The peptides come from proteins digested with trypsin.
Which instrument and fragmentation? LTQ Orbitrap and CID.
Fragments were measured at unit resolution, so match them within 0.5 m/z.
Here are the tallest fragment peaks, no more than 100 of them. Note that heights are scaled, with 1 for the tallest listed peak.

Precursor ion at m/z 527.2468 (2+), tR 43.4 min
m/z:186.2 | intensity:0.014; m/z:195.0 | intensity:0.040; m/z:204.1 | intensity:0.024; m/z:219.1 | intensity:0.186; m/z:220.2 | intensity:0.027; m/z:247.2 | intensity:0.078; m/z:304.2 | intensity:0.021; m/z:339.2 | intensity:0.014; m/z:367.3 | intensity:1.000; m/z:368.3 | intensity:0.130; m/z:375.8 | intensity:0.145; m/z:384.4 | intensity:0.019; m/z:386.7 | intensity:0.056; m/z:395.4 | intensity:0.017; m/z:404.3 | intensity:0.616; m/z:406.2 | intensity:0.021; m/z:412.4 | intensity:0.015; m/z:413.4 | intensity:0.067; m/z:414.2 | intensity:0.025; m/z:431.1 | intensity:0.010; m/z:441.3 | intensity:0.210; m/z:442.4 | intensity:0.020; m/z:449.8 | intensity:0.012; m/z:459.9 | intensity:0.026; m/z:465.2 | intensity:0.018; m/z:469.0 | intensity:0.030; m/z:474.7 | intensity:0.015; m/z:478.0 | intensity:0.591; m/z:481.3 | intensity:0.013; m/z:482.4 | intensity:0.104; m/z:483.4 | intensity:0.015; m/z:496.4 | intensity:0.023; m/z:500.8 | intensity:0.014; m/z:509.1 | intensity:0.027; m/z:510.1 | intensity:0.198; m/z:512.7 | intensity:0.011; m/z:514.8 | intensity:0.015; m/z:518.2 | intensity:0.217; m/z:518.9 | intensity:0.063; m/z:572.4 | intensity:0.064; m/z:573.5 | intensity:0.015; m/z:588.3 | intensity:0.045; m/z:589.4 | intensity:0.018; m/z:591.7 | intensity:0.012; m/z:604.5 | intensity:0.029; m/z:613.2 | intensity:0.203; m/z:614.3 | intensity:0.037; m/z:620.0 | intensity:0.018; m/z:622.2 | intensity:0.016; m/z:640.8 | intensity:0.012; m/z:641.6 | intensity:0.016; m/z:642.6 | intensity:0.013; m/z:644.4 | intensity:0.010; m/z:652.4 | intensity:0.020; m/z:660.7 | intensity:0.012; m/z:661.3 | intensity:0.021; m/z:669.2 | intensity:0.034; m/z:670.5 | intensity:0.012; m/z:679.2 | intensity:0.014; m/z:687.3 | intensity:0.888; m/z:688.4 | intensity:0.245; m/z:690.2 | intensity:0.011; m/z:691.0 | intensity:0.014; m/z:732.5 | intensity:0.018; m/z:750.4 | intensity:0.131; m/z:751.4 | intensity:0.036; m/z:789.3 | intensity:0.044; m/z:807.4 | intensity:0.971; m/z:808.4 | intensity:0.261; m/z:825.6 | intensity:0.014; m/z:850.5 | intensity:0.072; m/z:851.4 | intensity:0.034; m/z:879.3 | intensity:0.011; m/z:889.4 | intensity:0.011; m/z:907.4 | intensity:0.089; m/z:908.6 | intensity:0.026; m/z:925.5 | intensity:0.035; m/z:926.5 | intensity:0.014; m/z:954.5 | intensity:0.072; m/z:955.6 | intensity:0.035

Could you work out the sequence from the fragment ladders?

For the precursor at m/z 527.2468 in charge state 2+, the neutral mass is 1052.479 Da.

y ladder as read from the C-terminus, with water plus a proton (19.018) as the base:
y2 204.1: +185.1 = a mass that would fit A + N, or G + K/Q
y3 367.3: +163.2 = Y
y4 482.4: +115.1 = D
y5 613.2: +130.8 = M
y6 750.4: +137.2 = H
y7 807.4: +57.0 = G
y8 954.5: +147.1 = F
Last y ion to MH+: 99.0 = V

We read the b series from the N-terminus, starting from a proton (1.007):
b2 247.2: +246.2 = a mass that would fit D + M, or F + V, or M(+15.99) + V
b3 304.2: +57.0 = G
b4 441.3: +137.1 = H
b5 572.4: +131.1 = M
b6 687.3: +114.9 = D
b7 850.5: +163.2 = Y
b8 907.4: +56.9 = G
Going from the last b ion to the whole peptide (MH+ minus water): 128.1 = K/Q

The sequence assigned to this spectrum is VFGHMDYGK, and its computed mass is 1052.475 Da. Caveat: nothing in these steps tells K from Q.

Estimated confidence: 0.99
Assigned peaks:
204.1  y2
219.1  a2
247.2  b2
304.2  b3
367.3  y3
368.3  y3 M+1
375.8  y6 2+
404.3  y7 2+
441.3  b4
442.4  b4 M+1
478.0  y8 2+
482.4  y4
483.4  y4 M+1
518.2  p-H2O 2+
572.4  b5
573.5  b5 M+1
613.2  y5
614.3  y5 M+1
687.3  b6
688.4  b6 M+1
750.4  y6
751.4  y6 M+1
789.3  y7-H2O
807.4  y7
808.4  y7 M+1
850.5  b7
851.4  b7 M+1
907.4  b8
954.5  y8
955.6  y8 M+1